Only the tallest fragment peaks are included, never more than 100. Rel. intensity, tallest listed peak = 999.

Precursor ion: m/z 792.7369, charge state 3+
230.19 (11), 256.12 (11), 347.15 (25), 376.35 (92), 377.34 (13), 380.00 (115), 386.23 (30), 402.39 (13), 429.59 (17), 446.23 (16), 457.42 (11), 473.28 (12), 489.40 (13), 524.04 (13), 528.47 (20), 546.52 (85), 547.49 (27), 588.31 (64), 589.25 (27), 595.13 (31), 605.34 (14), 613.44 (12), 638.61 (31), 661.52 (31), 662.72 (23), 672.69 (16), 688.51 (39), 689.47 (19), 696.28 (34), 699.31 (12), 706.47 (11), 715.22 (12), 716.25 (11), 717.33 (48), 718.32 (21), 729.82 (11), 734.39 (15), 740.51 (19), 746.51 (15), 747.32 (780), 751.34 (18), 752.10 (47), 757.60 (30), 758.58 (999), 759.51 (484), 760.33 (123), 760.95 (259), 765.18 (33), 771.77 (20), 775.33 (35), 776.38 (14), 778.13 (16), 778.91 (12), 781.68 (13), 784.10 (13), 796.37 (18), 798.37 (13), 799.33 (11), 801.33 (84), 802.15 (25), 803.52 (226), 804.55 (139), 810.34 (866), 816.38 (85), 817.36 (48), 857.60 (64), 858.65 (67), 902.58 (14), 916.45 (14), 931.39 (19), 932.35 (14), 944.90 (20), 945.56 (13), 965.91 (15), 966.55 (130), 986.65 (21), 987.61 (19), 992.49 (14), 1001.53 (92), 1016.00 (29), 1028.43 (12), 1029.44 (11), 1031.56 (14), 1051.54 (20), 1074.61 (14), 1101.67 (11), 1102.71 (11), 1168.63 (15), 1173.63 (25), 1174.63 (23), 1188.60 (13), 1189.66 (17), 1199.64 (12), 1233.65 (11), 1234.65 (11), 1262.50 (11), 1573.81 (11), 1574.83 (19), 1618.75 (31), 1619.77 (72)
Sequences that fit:
1. DC(+57.02)AVK(+229.16)PC(+57.02)QSDEVPDGIK(+229.16) (prob. 0.99)
Modifications: carbamidomethylation on C2, a TMT 6/10/11-plex tag on K5, carbamidomethylation on C7 and a TMT 6/10/11-plex tag on K17
Chemical formula: C94[13C]8H168N24[15N]2O34S2
Matched intensity: 53%
Protein match: ERO1-like protein alpha (ERO1A, Q96HE7)
Location: 98-114
Organism: Homo sapiens
Neutral mass: 2375.189 Da
Labelled peaks:
347.15  b3
376.35  y1
377.34  y1 M+1
380.00  y5(2+)
528.47  y3-H2O
546.52  y3
547.49  y3 M+1
661.52  y4
758.58  y5
759.51  y5 M+1
801.33  b12-H2O(2+) or b12-NH3(2+)
803.52  b5
804.55  b5 M+1
810.34  b12(2+)
857.60  y6
858.65  b13(2+)
986.65  y7
1618.75  b12

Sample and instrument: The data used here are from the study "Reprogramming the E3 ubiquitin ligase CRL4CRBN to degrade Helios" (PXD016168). Biological source: Homo sapiens. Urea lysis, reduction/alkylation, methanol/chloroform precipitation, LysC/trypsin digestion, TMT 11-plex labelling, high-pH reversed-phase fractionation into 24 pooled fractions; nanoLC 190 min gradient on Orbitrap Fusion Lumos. Proteins were digested with trypsin. Acquisition details: instrument Orbitrap Fusion Lumos, fragmentation CID. MS2 resolution: low (0.5 m/z tolerance).